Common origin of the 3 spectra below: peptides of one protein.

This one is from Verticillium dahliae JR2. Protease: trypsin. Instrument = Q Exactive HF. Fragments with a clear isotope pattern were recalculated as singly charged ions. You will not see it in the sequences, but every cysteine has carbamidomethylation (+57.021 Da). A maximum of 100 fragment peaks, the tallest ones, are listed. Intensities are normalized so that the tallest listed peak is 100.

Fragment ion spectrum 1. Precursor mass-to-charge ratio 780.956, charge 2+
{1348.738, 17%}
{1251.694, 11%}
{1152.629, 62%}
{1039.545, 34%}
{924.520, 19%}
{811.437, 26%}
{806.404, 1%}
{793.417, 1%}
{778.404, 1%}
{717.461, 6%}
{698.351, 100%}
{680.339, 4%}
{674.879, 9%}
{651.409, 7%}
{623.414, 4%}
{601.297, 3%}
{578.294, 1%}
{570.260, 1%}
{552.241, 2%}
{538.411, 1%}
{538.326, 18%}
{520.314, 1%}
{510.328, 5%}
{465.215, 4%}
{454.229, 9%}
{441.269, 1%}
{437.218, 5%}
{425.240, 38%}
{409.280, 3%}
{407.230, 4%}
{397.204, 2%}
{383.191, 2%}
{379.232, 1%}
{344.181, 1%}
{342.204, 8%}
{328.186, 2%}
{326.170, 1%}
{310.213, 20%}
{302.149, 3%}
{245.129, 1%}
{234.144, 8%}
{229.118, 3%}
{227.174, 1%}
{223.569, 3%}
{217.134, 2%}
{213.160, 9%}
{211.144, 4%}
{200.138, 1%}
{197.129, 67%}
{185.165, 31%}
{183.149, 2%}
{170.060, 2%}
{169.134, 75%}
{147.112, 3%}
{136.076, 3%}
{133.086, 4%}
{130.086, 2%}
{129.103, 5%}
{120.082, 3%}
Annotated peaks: 147.112 [y1] | 234.144 [y2] | 397.204 [y3] | 454.229 [y4] | 601.297 [y5] | 698.351 [y6] | 811.437 [y7] | 924.520 [y8] | 1039.545 [y9] | 1152.629 [y10] | 1251.694 [y11] | 1348.738 [y12] | 674.879 [y12++] | 213.160 [b2] | 310.213 [b3] | 409.280 [b4] | 129.103 [y1-H2O] | 130.086 [y1-NH3] | 680.339 [y6-H2O] | 793.417 [y7-H2O] | 185.165 [a2] | 169.134 [int(PV-CO)] | 183.149 [int(IP-CO)] | 197.129 [int(PV)] | 211.144 [int(IP)] | 217.134 [int(PF-CO)] | 227.174 [int(LL)] | 229.118 [int(ID)] | 245.129 [int(PF)] | 302.149 [int(PFG)] | 328.186 [int(VID)] | 342.204 [int(IDL)] | 425.240 [int(PVID)] | 441.269 [int(VIDL)] | 465.215 [int(PFGY)] | 538.326 [int(PVIDL)] | 552.241 [int(PFGYS)] | 651.409 [int(PVIDLL)] | 120.082 [immonium F] | 136.076 [immonium Y]
Likeliest peptide: VIPVIDLLPFGYSK
Certainty: almost certain, 99%

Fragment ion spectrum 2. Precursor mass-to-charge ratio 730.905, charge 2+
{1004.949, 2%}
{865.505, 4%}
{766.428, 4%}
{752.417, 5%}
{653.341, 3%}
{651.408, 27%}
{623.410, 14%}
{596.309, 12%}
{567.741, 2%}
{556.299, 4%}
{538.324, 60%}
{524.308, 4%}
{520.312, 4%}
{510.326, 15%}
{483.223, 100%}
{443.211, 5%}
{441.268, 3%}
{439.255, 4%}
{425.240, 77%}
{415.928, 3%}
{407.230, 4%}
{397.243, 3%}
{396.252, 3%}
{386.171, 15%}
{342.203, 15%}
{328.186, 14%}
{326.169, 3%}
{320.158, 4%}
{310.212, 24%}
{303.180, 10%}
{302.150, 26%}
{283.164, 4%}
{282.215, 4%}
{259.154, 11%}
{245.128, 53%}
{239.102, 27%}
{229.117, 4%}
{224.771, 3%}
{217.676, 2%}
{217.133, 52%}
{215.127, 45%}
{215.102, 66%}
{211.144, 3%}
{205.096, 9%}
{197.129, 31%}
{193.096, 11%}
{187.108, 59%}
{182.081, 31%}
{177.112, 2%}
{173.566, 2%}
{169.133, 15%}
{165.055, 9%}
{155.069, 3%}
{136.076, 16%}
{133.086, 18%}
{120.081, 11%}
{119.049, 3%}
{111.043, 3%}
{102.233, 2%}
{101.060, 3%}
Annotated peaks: 182.081 [y1] | 239.102 [y2] | 386.171 [y3] | 483.223 [y4] | 596.309 [y5] | 215.102 [b2] | 328.186 [b3] | 425.240 [b4] | 524.308 [b5] | 752.417 [b7] | 865.505 [b8] | 407.230 [b4-H2O] | 187.108 [a2] | 397.243 [a4] | 169.133 [int(PV-CO)] | 197.129 [int(PV)] | 205.096 [int(FG)] | 211.144 [int(IP)] | 217.133 [int(PF-CO)] | 229.117 [int(ID)] | 245.128 [int(PF)] | 302.150 [int(PFG)] | 310.212 [int(VIP)] | 342.203 [int(IDL)] | 439.255 [int(DLLP)] | 441.268 [int(VIDL)] | 538.324 [int(PVIDL)] | 651.408 [int(PVIDLL)] | 120.081 [immonium F] | 136.076 [immonium Y]
Likeliest peptide: DVIPVIDLLPFGY
Certainty: almost certain, 99%

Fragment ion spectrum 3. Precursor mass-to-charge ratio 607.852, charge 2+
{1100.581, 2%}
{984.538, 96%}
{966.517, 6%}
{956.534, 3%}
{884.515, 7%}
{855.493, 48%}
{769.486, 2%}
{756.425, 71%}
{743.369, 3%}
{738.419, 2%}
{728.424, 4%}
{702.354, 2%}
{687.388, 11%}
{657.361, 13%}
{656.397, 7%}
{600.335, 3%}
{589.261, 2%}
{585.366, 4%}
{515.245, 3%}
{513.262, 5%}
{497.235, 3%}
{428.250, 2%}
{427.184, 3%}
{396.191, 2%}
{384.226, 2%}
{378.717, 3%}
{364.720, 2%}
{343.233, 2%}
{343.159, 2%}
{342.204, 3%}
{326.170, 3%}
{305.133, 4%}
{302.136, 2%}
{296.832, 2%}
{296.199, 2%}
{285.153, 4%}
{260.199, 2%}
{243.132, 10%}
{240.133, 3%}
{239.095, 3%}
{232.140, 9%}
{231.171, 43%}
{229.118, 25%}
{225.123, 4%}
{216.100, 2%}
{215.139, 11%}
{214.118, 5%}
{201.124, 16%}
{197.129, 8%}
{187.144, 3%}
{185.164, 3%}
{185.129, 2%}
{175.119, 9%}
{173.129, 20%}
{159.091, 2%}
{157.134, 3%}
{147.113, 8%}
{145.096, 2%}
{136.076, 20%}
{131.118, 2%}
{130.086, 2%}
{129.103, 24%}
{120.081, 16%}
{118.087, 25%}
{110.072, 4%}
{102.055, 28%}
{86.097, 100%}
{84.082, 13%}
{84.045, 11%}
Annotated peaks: 118.087 [y1] | 231.171 [y2] | 343.233 [b3] | 600.335 [b6] | 657.361 [b7] | 756.425 [b8] | 378.717 [b8++] | 855.493 [b9] | 428.250 [b9++] | 984.538 [b10] | 342.204 [y3-H2O] | 738.419 [b8-H2O] | 966.517 [b10-H2O] | 187.144 [int(IT-CO)] | 197.129 [int(IT-H2O)] | 201.124 [int(VE-CO)] | 214.118 [int(GGV)] | 215.139 [int(IT)] | 225.123 [int(EL-H2O)] | 229.118 [int(VE)] | 243.132 [int(EL)] | 302.136 [int(TEA)] | 84.045 [immonium E-H2O] | 84.082 [immonium K-NH3] | 86.097 [immonium L/I] | 102.055 [immonium E]
Likeliest peptide: KITEAGGVVELV
Certainty: almost certain, 99%

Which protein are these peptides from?
Large ribosomal subunit protein uL15 (BJF96_g8253, A0A2J8FAG5).

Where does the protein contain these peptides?
DVIPVIDLLPFGY (97-109), VIPVIDLLPFGYSK (98-111), KITEAGGVVELV (137-148).

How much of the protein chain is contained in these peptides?
Out of 149 residues, 27; that is 18%.